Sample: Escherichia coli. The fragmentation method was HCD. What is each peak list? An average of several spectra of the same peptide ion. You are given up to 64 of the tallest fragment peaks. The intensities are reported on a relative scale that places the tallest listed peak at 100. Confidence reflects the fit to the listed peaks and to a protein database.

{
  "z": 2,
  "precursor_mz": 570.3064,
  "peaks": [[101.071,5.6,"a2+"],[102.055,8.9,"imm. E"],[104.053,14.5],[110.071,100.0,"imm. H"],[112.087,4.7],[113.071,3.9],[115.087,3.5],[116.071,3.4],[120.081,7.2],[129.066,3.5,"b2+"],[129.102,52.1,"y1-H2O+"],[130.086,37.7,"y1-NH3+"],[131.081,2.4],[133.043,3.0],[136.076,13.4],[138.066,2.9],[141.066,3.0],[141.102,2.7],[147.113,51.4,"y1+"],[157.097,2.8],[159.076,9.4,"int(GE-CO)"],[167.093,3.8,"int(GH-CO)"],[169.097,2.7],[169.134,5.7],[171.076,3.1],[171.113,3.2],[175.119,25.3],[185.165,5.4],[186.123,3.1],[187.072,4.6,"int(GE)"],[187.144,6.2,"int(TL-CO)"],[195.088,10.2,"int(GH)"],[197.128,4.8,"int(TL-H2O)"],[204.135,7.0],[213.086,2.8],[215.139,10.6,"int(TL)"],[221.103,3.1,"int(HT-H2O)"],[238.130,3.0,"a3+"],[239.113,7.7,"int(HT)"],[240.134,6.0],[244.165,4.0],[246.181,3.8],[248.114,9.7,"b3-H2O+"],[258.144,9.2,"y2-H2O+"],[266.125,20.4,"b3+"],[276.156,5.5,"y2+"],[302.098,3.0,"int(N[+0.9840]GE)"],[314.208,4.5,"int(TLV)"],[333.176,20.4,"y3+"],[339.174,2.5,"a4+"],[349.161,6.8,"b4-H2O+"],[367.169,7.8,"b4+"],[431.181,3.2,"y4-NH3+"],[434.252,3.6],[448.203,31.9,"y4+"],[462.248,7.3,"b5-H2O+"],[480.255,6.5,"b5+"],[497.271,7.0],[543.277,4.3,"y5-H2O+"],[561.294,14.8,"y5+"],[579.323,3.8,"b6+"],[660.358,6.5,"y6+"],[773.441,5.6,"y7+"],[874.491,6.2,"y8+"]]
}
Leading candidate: AGHTLVIN[+0.9840]GEK - secure
Mods: deamidation on N8
Chemical formula: C49H82N14O17
Backbone bonds with an ion: 9 of 10
Protein: Adenylosuccinate synthetase (purA, P0A7D4)
Residues: 40-50
Protein's organism: Escherichia coli